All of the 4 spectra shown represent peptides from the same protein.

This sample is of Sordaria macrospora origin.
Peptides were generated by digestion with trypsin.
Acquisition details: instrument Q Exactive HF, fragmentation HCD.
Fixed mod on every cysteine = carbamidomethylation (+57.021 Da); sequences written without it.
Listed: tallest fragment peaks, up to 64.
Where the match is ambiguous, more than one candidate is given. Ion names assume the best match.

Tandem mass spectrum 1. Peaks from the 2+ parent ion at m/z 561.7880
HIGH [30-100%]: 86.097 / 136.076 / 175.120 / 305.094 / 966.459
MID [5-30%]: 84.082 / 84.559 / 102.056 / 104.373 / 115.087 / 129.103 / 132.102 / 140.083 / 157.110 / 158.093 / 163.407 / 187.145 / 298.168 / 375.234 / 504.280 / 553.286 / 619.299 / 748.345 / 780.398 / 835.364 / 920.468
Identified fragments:
mz,ion
175.120,y1
375.234,y3
504.280,y4
780.398,y6
966.459,y7
619.299,b4
748.345,b5
835.364,b6
157.110,y1-H2O
158.093,y1-NH3
86.097,imm. L/I
102.056,imm. E
Peptide candidates:
1. RWFEESLR 99%

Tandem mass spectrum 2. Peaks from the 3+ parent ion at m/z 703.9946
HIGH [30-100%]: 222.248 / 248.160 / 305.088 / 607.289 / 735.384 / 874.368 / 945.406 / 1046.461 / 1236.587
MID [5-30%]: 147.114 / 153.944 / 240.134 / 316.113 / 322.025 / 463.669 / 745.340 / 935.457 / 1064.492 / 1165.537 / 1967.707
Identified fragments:
mz,ion
147.114,y1
248.160,y2
607.289,y5
735.384,y6
935.457,y8
1064.492,y9
1165.537,y10
1236.587,y11
745.340,b7
874.368,b8
945.406,b9
1046.461,b10
240.134,b2-H2O
316.113,int. EGE
Peptide candidates:
1. KEGEEATEATEEAKTEETK 99%

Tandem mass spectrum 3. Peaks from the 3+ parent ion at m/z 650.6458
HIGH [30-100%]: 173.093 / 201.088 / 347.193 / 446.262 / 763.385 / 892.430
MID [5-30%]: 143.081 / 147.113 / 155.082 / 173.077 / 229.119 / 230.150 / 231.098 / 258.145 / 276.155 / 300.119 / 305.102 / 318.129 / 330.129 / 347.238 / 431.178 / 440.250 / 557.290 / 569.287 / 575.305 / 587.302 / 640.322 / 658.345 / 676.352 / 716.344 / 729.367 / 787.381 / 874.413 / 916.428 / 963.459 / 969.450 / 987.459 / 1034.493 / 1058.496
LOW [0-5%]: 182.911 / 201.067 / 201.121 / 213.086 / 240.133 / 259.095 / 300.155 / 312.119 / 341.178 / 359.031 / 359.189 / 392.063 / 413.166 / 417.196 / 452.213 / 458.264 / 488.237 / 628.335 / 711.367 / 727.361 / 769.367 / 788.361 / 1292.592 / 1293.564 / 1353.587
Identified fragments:
mz,ion
147.113,y1
276.155,y2
347.193,y3
446.262,y4
575.305,y5
676.352,y6
763.385,y7
892.430,y8
963.459,y9
1034.493,y10
1292.592,y12
201.088,b2
330.129,b3
431.178,b4
658.345,b6
787.381,b7
916.428,b8
987.459,b9
1058.496,b10
258.145,y2-H2O
557.290,y5-H2O
874.413,y8-H2O
312.119,b3-H2O
413.166,b4-H2O
640.322,b6-H2O
769.367,b7-H2O
969.450,b9-H2O
173.093,a2
143.081,int. AA
213.086,int. ET-H2O
229.119,int. VE
230.150,int. TK
231.098,int. ET
259.095,int. EE
300.119,int. EST-H2O
300.155,int. EVA
318.129,int. EST
417.196,int. STEV
458.264,int. ETKV
488.237,int. EETK
Peptide candidates:
1. AEETKVEEAAESTEVAEK 99%

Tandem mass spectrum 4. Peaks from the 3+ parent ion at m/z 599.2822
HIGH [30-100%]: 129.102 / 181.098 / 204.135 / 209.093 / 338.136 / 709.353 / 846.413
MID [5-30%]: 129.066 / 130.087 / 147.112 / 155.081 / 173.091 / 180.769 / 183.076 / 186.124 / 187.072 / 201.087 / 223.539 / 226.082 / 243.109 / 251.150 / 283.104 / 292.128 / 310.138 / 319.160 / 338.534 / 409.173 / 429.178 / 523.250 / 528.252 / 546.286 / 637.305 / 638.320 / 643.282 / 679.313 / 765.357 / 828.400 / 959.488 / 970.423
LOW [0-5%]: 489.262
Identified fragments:
mz,ion
147.112,y1
204.135,y2
319.160,y3
489.262,y5
546.286,y6
709.353,y7
846.413,y8
959.488,y9
209.093,b2
338.136,b3
409.173,b4
129.102,y1-H2O
130.087,y1-NH3
186.124,y2-H2O
828.400,y8-H2O
181.098,a2
310.138,a3
129.066,int. AG
173.091,int. EA-CO
183.076,int. EA-H2O
187.072,int. GE
201.087,int. EA
243.109,int. NQ
251.150,int. IH
292.128,int. YGA
Peptide candidates:
1. [Gln->pyro-Glu]-QPEAGENQIHYGAVDGK 99%

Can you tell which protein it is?
Clustered mitochondria protein homolog (CLU1, A0A8S8ZTN5).

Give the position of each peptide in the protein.
QPEAGENQIHYGAVDGK (404-420), KEGEEATEATEEAKTEETK (540-558), AEETKVEEAAESTEVAEK (570-587), RWFEESLR (1043-1050).

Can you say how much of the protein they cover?
62 of its 1199 residues (5%).